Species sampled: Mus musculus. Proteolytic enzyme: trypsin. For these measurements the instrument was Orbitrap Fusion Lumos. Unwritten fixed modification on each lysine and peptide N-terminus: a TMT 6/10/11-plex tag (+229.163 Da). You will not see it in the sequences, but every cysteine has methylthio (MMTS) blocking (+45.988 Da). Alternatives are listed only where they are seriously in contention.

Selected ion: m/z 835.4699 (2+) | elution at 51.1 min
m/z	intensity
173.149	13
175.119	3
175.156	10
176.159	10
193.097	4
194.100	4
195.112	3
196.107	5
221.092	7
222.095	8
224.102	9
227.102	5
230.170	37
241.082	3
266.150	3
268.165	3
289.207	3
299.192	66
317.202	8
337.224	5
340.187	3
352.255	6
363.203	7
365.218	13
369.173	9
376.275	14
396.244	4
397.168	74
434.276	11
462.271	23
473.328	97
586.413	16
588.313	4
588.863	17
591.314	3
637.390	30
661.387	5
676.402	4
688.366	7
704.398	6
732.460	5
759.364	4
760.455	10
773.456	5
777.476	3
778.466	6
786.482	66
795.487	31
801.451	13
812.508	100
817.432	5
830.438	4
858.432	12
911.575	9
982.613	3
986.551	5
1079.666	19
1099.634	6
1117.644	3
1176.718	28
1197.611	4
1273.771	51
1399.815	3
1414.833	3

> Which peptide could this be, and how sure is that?
S(ph)PPPAVPEIPK (near certain)

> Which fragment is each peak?
y1 = 376.275, y2 = 473.328, y3 = 586.413, y5 = 812.508, y6 = 911.575, y7 = 982.613, y8 = 1079.666, y9 = 1176.718, y9++ = 588.863, y10 = 1273.771, y10++ = 637.390, b1 = 397.168, b5 = 759.364, b6 = 858.432, b9 = 1197.611, y5-NH3 = 795.487, b2-H3PO4 = 396.244, b5-H3PO4 = 661.387, b6-H3PO4 = 760.455, b8-H3PO4 = 986.551, b9-H3PO4 = 1099.634, a1 = 369.173, a6 = 830.438, precursor-H3PO4++ = 786.482, PP internal = 195.112, PE internal = 227.102, PPA internal = 266.150, PAV internal = 268.165, PEI internal = 340.187, PPPA internal = 363.203, PPAV internal = 365.218, PPPAV internal = 462.271, PPAVPE internal = 591.314, whole tag = 230.170